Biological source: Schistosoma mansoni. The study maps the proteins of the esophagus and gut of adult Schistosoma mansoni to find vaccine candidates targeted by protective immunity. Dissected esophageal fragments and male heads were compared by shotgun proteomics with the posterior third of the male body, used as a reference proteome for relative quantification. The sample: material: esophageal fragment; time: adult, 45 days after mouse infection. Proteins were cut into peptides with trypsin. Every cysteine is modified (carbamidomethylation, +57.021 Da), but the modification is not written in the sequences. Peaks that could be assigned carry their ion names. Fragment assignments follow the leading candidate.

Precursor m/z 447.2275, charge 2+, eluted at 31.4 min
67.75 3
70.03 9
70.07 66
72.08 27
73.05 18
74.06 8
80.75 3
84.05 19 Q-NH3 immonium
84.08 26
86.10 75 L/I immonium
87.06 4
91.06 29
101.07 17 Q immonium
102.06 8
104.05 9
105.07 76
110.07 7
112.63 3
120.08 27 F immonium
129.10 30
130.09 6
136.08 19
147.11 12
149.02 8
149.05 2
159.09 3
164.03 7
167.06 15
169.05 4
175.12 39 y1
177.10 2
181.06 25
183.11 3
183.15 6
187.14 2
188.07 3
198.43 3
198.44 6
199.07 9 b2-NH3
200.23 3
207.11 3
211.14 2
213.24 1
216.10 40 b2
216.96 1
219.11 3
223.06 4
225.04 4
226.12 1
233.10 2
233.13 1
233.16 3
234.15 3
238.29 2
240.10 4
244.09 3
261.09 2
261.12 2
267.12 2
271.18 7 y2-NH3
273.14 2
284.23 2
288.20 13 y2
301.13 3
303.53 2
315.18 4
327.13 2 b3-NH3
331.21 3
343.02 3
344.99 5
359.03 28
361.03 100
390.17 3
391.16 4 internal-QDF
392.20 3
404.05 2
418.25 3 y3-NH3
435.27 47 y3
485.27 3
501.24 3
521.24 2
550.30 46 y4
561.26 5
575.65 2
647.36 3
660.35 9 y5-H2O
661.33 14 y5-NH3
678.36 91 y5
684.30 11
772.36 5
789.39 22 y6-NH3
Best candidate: SQQDFLR
Estimated probability: 99%
Modifications: none | Chemical formula: C38H60N12O13 | Monoisotopic mass: 892.4403 Da | Matched intensity: 41% | Measured neutral mass: 892.440 Da